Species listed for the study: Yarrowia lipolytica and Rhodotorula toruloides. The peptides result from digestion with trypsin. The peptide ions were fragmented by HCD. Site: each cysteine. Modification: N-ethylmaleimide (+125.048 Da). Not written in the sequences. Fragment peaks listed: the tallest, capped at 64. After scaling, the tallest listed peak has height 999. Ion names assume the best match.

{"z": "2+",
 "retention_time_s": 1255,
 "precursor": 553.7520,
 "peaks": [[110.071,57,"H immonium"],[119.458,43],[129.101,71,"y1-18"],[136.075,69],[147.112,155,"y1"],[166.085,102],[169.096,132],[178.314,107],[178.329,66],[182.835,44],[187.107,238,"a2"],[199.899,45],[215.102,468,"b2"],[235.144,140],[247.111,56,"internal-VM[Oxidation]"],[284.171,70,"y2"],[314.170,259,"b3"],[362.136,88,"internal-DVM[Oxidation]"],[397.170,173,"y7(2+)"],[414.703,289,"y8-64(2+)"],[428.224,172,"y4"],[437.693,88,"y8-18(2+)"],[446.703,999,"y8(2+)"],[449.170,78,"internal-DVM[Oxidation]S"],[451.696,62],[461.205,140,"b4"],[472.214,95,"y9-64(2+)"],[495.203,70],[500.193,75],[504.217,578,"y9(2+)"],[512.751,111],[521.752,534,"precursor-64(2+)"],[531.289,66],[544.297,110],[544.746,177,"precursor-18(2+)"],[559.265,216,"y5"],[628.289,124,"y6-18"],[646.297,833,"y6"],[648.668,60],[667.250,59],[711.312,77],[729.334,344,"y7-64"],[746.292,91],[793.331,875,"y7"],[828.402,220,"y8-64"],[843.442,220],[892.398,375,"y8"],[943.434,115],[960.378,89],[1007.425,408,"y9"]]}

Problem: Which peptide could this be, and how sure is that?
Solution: VDVM[Oxidation]SMSGHK - 99%

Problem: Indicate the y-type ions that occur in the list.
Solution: y1, y2, y4, y5, y6, y7, y8 and y9.

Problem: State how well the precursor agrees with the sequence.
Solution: theoretical_mz=553.7521; error=-0.2 ppm.

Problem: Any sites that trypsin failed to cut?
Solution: No missed cleavages.